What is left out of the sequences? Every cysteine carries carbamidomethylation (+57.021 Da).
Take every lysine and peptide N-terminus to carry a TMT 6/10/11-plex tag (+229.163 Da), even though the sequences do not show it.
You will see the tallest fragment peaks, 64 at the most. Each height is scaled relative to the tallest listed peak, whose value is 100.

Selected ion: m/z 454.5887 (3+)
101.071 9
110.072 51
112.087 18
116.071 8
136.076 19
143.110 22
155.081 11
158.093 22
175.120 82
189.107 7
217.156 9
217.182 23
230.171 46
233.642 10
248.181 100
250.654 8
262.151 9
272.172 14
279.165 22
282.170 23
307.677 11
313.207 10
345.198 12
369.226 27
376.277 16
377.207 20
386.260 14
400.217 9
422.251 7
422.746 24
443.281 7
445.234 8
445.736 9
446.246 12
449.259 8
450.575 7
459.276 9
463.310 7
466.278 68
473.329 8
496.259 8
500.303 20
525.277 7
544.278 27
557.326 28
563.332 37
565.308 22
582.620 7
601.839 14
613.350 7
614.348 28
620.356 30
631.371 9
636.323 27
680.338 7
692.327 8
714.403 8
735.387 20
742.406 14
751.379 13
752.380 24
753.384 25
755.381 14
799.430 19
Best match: GVGGGGQGPPPPR [very strong]
Mass error: +2.1 ppm
Bonds covered: 11 of 12
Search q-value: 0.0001
Neutral mass: 1360.744 Da
Labelled peaks: y1 at 175.120 | y2 at 272.172 | y3 at 369.226 | y4 at 466.278 | y4++ at 233.642 | y5 at 563.332 | y5++ at 282.170 | y6 at 620.356 | b2 at 386.260 | b3 at 443.281 | b4 at 500.303 | b5 at 557.326 | b6 at 614.348 | b7 at 742.406 | b8 at 799.430 | y1-NH3 at 158.093 | imm Q at 101.071 | imm R-NH3 at 112.087 | cleaved tag at 230.171

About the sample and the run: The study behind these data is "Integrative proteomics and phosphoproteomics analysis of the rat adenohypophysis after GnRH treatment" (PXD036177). Sample species: Rattus norvegicus. The sample: material: adenohypophysis; multiplexed conditions: negative control and GnRH (gonadorelin) treated. Enzyme used for proteolysis: trypsin. Fragmentation was carried out by HCD, with Q Exactive HF as the instrument.